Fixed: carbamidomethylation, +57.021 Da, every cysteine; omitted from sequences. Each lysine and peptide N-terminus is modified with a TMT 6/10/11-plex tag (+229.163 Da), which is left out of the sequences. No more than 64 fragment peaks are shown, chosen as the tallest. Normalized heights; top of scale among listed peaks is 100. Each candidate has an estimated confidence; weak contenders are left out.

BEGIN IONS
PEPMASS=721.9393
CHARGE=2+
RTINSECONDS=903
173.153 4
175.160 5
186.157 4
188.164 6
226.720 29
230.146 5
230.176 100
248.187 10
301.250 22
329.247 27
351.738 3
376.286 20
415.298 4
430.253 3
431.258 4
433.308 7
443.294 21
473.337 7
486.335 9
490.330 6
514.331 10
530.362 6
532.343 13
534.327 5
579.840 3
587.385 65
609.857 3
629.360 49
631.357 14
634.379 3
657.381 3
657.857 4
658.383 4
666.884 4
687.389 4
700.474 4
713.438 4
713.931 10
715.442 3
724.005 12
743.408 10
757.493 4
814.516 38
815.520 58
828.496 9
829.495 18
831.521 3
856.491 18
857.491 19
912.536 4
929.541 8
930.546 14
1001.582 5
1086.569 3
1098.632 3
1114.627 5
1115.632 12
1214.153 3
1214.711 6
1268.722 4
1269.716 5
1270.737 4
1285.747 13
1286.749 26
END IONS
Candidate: VNAN[Deamidated]GGLPGGK [99%]
Calculated monoisotopic mass: 1441.8295 Da
Precursor mass error: +23.9 ppm
Matched intensity: 56%
Bonds covered: 10 of 10
Precursor neutral mass: 1441.864 Da
Ion assignments:
- intact tag, 230.18
- a1+, 301.25
- b1+, 329.25
- y1+, 376.29
- a2+, 415.30
- y2+, 433.31
- b2+, 443.29
- a3+, 486.34
- y3+, 490.33
- b3+, 514.33
- y4+, 587.39
- b4+, 629.36
- y5+, 700.47
- b6+, 743.41
- y6+, 757.49
- y7+, 814.52
- a7+, 828.50
- b7+, 856.49
- b7+ M+1, 857.49
- y8+, 929.54
- y10+, 1114.63

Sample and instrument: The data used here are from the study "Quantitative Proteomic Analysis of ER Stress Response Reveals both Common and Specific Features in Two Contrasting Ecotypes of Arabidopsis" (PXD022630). Organism: Arabidopsis thaliana. The study compares the proteome response to endoplasmic reticulum stress, induced by tunicamycin, in seedlings of two Arabidopsis ecotypes (Col and Ler) differing in stress sensitivity, with a bzip28 bzip60 double mutant in the Col background as a further control. Untreated and treated seedlings were analysed in three biological replicates using TMT isobaric labelling, so each run holds a mix of conditions. Experimental condition: material: whole seedlings. The protein sample was treated with trypsin for digestion. MS2 spectra: HCD, acquired on Q Exactive.